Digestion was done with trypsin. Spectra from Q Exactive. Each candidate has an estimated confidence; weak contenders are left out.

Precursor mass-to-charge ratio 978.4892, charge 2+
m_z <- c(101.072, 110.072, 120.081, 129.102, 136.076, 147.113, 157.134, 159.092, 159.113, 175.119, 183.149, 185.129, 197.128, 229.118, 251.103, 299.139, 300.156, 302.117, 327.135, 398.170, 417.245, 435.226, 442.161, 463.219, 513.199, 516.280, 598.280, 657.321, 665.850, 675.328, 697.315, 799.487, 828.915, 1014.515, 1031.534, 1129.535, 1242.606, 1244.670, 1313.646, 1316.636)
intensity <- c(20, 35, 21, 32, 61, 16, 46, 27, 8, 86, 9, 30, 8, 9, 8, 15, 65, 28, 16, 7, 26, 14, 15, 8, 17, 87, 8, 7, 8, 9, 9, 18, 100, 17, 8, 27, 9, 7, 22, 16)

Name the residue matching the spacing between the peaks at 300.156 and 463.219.
The gap amounts to 163.063; the matching residue is tyrosine (Y) at residue mass 163.063.

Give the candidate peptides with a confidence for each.
AIDYYALDLSREELER, very high

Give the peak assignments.
136.076: immonium Y, 157.134: a2, 175.119: y1, 185.129: b2, 229.118: internal-ID, 299.139: internal-YY-CO, 300.156: b3, 327.135: internal-YY, 398.170: internal-YYA, 417.245: y3, 435.226: a4, 442.161: internal-DYY, 463.219: b4, 513.199: internal-DYYA, 516.280: y8++, 657.321: y5-H2O, 665.850: y11++, 675.328: y5, 697.315: b6, 828.915: y13++, 1014.515: y8-NH3, 1031.534: y8, 1129.535: y9-NH3

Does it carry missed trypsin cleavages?
1 left uncut: after R11.

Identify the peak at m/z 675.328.
The peak at m/z 675.328 belongs to y5, i.e. the last 5 residues (EELER), charge 1+.